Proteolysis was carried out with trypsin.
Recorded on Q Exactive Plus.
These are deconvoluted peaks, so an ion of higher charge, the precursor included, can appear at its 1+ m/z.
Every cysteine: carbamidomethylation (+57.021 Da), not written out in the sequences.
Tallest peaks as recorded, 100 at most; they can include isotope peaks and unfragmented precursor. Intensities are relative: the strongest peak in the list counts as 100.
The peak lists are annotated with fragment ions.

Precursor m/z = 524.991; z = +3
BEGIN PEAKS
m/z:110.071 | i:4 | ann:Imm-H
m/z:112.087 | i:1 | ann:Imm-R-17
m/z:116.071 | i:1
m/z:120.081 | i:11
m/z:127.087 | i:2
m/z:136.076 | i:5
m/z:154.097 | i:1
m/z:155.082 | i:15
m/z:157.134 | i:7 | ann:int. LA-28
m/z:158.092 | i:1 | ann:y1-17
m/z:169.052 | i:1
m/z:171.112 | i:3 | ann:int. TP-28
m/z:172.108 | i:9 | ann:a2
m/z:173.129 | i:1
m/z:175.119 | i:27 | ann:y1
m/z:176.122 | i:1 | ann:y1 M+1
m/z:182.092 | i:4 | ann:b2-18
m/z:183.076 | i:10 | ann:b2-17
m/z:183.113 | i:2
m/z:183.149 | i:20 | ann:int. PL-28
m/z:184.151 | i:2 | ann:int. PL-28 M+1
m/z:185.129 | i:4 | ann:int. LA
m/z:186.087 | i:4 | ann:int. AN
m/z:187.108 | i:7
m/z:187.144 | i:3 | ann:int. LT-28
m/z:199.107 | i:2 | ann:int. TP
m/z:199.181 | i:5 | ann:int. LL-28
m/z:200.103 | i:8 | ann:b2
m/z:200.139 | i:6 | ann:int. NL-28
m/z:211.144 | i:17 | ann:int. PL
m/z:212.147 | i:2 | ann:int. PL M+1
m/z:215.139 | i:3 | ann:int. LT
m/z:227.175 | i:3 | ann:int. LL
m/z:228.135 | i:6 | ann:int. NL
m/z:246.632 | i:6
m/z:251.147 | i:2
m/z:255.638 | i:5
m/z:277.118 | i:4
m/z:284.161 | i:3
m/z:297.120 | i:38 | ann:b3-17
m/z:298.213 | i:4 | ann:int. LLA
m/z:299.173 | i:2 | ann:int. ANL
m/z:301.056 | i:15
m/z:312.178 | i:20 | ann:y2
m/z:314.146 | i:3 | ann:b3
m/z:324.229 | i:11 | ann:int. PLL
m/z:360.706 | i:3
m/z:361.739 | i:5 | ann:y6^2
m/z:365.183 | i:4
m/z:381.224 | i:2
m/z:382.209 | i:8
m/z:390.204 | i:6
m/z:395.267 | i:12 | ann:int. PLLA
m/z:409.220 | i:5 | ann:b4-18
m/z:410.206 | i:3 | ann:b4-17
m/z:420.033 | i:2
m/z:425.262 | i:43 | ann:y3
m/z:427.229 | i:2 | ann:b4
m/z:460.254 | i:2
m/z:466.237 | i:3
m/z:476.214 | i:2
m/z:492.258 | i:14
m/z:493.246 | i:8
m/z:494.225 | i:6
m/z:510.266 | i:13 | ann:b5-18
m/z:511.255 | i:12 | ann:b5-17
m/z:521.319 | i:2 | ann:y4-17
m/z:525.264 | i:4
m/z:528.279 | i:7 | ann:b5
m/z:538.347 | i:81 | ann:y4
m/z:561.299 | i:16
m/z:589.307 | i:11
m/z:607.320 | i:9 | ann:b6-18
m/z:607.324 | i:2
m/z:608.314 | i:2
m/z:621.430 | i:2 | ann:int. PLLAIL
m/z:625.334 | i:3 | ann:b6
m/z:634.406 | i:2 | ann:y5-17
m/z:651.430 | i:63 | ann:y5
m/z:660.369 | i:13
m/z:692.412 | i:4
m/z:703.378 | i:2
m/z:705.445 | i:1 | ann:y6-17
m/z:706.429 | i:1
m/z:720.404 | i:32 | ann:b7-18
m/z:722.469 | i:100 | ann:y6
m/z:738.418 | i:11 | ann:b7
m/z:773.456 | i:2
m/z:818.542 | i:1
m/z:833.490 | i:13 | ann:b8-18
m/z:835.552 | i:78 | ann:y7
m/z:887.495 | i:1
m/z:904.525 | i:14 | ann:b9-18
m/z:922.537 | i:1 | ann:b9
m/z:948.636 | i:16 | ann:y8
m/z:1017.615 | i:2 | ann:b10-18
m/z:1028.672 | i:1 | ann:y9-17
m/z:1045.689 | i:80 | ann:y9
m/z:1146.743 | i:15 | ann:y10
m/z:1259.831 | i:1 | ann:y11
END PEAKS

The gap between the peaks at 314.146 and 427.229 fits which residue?
It works out to 113.083, which fits leucine or isoleucine (L/I) (residue mass 113.084).

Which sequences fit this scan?
1. QANLTPLLAILLHR (99%)

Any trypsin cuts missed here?
No.